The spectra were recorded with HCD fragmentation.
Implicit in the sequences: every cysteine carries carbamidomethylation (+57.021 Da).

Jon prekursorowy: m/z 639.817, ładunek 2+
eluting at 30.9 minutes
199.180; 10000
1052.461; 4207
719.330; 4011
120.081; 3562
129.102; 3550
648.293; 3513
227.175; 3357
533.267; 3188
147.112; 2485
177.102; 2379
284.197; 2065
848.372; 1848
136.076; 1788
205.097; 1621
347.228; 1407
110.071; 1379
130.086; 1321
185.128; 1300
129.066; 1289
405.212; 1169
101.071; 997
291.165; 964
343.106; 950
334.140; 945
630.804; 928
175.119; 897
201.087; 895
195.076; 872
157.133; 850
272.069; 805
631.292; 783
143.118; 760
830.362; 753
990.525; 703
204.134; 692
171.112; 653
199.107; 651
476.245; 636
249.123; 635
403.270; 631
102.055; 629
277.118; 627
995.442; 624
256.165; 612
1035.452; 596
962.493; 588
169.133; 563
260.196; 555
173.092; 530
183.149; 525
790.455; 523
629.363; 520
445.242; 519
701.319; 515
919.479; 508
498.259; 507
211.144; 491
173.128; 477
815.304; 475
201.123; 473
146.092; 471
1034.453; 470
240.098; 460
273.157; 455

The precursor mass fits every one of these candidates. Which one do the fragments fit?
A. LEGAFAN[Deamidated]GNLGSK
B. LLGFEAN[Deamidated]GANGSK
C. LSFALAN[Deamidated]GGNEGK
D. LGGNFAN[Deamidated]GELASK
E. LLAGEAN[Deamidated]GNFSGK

B, i.e. LLGFEAN[Deamidated]GANGSK.

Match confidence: 0.99
Annotation:
int(GA-CO): 101.071
Imm-E: 102.055
Imm-F: 120.081
int(GA): 129.066
y1-H2O: 129.102
y1-NH3: 130.086
int(LG-CO): 143.118
y1: 147.112
int(LG): 171.112
int(EA-CO): 173.092
int(GF-CO): 177.102
a2: 199.180
int(EA): 201.087
int(GF): 205.097
b2: 227.175
int(FE-CO): 249.123
y3-H2O: 273.157
int(FE): 277.118
b3: 284.197
y3: 291.165
int(GFE): 334.140
y4: 405.212
y5: 476.245
y6: 533.267
y7: 648.293
y8-H2O: 701.319
y8: 719.330
y9-H2O: 830.362
y9: 848.372
y10: 995.442
y11-H2O: 1034.453
y11-H2O M+1: 1035.452
y11: 1052.461